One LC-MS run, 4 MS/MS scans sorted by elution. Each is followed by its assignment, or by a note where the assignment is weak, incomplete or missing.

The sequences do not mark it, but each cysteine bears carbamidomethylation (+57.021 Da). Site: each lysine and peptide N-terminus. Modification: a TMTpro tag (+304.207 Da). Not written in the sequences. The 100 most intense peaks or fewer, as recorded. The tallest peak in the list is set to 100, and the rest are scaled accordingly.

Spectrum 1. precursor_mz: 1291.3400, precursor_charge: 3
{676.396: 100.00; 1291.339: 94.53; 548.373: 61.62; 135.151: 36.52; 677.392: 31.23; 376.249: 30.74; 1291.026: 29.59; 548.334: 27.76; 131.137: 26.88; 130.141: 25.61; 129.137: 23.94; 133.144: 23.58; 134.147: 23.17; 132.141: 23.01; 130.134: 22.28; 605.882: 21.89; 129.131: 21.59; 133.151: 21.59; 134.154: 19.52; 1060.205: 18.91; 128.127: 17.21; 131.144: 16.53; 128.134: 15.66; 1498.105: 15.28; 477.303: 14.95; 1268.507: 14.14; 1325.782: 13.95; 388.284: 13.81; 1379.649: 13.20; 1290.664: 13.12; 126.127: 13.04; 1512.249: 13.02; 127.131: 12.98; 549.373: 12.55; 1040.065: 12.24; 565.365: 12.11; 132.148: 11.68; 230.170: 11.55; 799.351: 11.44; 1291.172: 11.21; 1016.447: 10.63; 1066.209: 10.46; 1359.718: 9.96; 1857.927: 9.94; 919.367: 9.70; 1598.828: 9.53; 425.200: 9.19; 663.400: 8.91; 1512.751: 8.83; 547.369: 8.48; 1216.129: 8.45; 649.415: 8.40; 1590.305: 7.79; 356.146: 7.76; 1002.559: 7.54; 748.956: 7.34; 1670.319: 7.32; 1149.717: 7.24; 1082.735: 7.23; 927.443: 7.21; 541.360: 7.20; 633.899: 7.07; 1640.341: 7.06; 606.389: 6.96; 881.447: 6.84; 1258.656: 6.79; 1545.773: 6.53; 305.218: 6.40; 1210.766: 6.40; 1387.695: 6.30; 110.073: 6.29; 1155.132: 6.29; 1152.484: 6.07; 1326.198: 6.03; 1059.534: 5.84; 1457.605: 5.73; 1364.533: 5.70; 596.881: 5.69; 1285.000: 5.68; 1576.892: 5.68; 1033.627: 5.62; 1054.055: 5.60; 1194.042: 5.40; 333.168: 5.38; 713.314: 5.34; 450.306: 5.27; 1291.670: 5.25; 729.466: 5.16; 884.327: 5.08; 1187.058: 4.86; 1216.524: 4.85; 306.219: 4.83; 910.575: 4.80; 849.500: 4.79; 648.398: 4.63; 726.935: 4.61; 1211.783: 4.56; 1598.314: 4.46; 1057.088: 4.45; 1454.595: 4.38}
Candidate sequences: {"ATAQPPTETGESSQAEENIEAVDETKPK with an M+2 precursor": 0.90}
Molecular formula: C146[13C]21H272N36[15N]6O61
Explained intensity: 53%
From protein: Neuromodulin (GAP43, P17677)
What each peak is:
mz,ion
126.127,reporter ion
127.131,reporter ion
128.127,reporter ion
128.134,reporter ion
129.131,reporter ion
129.137,reporter ion
130.134,reporter ion
130.141,reporter ion
131.137,reporter ion
131.144,reporter ion
132.141,reporter ion
132.148,reporter ion
133.144,reporter ion
133.151,reporter ion
134.147,reporter ion
134.154,reporter ion
135.151,reporter ion
376.249,b1
425.200,internal-PPTE
477.303,b2
541.360,y4^2
548.334,b3
548.373,y2
549.373,y2 isotope
596.881,y5-18^2
605.882,y5^2
606.389,y5^2 isotope
648.398,a4
663.400,y6^2
676.396,b4
1155.132,y15^2
1210.766,y5
1258.656,b10
1285.000,parent-17^3
1325.782,y6
1326.198,y19-18^2
1387.695,b11

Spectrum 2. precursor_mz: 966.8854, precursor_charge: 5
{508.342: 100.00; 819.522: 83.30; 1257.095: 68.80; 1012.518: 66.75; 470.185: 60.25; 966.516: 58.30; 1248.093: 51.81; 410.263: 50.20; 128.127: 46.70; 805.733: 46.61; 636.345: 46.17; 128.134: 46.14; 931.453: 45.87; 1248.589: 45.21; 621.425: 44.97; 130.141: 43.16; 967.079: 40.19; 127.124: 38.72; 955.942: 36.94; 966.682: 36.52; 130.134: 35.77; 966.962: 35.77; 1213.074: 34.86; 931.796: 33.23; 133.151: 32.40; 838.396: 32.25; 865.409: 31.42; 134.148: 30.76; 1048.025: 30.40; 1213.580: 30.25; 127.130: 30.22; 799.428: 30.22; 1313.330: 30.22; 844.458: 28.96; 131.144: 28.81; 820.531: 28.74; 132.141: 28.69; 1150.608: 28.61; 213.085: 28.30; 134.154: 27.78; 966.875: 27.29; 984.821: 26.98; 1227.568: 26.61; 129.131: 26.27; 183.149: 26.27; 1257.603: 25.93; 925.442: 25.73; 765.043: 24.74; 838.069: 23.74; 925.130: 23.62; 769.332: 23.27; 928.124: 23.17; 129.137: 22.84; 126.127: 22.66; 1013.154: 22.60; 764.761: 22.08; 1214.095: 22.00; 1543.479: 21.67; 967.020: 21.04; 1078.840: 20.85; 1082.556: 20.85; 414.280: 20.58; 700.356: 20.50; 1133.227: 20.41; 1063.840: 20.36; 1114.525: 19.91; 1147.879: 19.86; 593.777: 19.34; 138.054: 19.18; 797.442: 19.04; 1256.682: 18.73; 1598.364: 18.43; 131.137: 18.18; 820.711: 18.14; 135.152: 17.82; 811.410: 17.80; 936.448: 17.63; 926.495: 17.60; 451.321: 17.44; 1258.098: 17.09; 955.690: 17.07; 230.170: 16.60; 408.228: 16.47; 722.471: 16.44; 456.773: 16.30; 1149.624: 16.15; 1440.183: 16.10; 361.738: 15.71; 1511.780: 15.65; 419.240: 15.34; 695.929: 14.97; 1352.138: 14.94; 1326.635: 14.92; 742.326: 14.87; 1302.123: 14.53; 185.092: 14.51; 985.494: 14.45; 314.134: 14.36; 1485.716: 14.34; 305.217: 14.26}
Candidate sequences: {"HEEVSQFKEEGDASEDSPLSSASSQAVTPDEQPTLGK with an M+1 precursor": 0.90}
Molecular formula: C187[13C]21H329N47[15N]6O77
Explained intensity: 57%
From protein: Ermin (ERMN, Q8TAM6)
What each peak is:
mz,ion
126.127,reporter ion
127.124,reporter ion
127.130,reporter ion
128.127,reporter ion
128.134,reporter ion
129.131,reporter ion
129.137,reporter ion
130.134,reporter ion
130.141,reporter ion
131.137,reporter ion
131.144,reporter ion
132.141,reporter ion
133.151,reporter ion
134.148,reporter ion
134.154,reporter ion
135.152,reporter ion
314.134,internal-TPD
361.738,y4^2
410.263,y5^2
414.280,a1
451.321,y1
470.185,internal-PDEQ
508.342,y2
621.425,y3
636.345,y9-17^2
700.356,b3
722.471,y4
797.442,b8^2
799.428,b4
819.522,y5
820.531,y5 isotope
844.458,y13^2
926.495,b10^2
966.682,parent^5
966.875,parent^5 isotope
967.079,parent^5 2nd isotope
1012.518,b12^2
1048.025,b13^2
1082.556,b14-18^2
1114.525,b26^3
1150.608,y20-17^2
1248.093,b17-18^2
1248.589,b17-18^2 isotope
1257.095,b17^2
1257.603,b17^2 isotope
1258.098,b17^2 2nd isotope
1440.183,b21-18^2

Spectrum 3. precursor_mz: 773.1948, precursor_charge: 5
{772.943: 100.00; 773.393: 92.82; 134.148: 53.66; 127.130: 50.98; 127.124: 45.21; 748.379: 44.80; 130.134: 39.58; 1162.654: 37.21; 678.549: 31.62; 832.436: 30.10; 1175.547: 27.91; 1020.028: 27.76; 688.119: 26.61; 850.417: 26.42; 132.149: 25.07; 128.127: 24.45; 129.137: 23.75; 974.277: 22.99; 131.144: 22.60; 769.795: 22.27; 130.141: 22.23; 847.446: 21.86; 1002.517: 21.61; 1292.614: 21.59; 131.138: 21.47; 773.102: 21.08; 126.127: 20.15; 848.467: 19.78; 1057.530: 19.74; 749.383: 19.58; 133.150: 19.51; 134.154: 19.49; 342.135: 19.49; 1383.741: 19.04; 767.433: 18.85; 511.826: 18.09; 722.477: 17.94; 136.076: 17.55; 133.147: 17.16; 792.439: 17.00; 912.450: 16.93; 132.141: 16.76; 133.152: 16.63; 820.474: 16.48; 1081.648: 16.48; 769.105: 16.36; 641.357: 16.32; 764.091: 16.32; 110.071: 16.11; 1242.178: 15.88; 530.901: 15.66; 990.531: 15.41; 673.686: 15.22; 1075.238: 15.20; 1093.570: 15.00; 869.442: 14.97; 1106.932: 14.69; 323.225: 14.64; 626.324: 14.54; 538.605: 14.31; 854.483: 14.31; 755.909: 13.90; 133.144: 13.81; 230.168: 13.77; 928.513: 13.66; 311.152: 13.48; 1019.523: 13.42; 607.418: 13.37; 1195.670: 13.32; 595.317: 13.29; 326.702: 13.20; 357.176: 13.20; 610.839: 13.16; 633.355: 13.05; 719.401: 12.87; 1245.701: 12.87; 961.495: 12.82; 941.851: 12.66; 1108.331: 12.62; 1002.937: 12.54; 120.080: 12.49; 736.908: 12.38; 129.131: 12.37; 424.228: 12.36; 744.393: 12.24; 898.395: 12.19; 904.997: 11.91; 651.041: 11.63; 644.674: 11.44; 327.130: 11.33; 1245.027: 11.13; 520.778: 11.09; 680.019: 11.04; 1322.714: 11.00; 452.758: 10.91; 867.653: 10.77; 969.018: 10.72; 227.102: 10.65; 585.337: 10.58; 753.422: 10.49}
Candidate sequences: {"NDVDVQIDQESYLPEDIAGGVEIYNGDRK with an M+2 precursor": 0.60, "other": 0.40}
What each peak is:
mz,ion
126.127,reporter ion
127.124,reporter ion
127.130,reporter ion
128.127,reporter ion
129.131,reporter ion
129.137,reporter ion
130.134,reporter ion
130.141,reporter ion
131.138,reporter ion
131.144,reporter ion
132.141,reporter ion
132.149,reporter ion
133.144,reporter ion
133.147,reporter ion
133.150,reporter ion
133.152,reporter ion
134.148,reporter ion
134.154,reporter ion
136.076,immonium Y
585.337,y7^2
607.418,y2
633.355,b3
719.401,y10-17^2
748.379,b4
749.383,b4 isotope
847.446,b5
848.467,y13^2
961.495,y15-18^2

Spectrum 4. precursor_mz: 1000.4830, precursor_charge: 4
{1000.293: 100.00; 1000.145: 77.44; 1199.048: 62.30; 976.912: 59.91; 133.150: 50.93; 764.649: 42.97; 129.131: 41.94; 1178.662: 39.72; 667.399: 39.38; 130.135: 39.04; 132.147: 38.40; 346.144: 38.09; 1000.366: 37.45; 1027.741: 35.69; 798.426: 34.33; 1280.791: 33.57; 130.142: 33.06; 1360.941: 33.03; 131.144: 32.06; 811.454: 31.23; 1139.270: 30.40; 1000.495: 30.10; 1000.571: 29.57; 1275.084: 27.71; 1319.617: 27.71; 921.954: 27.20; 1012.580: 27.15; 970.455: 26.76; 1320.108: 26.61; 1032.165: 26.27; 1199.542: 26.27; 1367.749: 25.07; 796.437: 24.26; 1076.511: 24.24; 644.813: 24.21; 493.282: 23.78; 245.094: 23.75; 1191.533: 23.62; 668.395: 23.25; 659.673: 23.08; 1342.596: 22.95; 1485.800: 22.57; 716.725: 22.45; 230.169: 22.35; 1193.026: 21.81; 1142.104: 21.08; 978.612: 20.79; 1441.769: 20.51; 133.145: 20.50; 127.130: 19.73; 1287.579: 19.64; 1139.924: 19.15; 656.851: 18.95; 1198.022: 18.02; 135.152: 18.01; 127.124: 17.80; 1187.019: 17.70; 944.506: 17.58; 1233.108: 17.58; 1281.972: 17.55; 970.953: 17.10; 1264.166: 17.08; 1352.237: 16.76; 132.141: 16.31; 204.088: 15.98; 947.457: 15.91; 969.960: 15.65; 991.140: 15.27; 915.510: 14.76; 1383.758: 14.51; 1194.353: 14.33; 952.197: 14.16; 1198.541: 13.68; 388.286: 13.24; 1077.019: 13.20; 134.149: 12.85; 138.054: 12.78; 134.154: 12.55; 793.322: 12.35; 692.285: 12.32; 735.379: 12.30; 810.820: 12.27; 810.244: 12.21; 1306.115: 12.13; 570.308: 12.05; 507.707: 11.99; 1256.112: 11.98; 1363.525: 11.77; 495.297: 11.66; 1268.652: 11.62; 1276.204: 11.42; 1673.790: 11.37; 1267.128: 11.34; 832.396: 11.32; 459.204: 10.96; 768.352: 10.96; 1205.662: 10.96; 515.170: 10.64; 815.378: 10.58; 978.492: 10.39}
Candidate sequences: {"YITEPEMVFEEHEVNEDIQPM(ox)TAFESEK with an M+3 precursor": 0.80, "YITEPEMVFEEHEVNEDIQP(ox)MTAFESEK with an M+3 precursor": 0.05, "other": 0.15}
The peaks do not settle the modification site.
From protein: G-rich sequence factor 1 (GRSF1, Q12849)
What each peak is (best match):
mz,ion
127.124,reporter ion
127.130,reporter ion
129.131,reporter ion
130.135,reporter ion
130.142,reporter ion
131.144,reporter ion
132.141,reporter ion
132.147,reporter ion
133.145,reporter ion
133.150,reporter ion
134.149,reporter ion
134.154,reporter ion
135.152,reporter ion
667.399,y3
735.379,y10-18^2
796.437,y4
811.454,b4
969.960,b13^2
970.455,b13^2 isotope
970.953,b13^2 2nd isotope
1076.511,b15^2
1077.019,b15^2 isotope
1198.541,b17^2
1199.048,b17^2 isotope
1199.542,b17^2 2nd isotope

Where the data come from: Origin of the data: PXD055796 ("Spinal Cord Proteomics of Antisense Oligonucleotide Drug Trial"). This one is from Homo sapiens. Sample details: run type: fraction series; material: spinal cord tissue; extract: high-pH reversed-phase peptide fraction; fraction: 49. The protease here was trypsin. Mass spectrometer: Orbitrap Astral. Fragmentation method: HCD.